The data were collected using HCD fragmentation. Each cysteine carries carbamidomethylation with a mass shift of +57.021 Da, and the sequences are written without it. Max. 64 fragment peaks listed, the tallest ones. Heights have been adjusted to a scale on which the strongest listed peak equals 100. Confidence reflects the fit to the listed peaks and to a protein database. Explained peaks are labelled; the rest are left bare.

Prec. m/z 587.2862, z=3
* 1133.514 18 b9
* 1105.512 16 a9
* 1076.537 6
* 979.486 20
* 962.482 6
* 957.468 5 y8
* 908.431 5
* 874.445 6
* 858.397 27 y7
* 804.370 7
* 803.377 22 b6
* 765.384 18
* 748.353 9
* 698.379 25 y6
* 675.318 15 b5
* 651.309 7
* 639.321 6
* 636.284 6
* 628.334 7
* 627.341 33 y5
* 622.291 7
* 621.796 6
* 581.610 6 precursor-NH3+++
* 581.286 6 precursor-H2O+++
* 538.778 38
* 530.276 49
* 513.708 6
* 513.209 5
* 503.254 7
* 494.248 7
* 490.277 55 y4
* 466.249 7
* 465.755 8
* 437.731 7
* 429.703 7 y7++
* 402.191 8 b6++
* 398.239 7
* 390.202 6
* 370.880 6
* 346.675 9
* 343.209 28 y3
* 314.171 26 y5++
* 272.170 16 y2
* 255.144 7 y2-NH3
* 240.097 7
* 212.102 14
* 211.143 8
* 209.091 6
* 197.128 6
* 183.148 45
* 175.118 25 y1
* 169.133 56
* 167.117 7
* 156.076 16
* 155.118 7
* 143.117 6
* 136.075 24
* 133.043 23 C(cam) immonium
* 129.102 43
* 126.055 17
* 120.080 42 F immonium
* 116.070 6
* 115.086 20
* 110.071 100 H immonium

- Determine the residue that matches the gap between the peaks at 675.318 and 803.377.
  gap=128.059; residue=glutamine (Q); residue mass=128.059

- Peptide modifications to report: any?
  Nope.

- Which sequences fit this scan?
  FNRQEQVCAHFAPR (secure, 99%)

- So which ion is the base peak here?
  The peak at m/z 110.071 belongs to H immonium, i.e. the immonium ion of histidine.

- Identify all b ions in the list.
  b5, b6 and b9.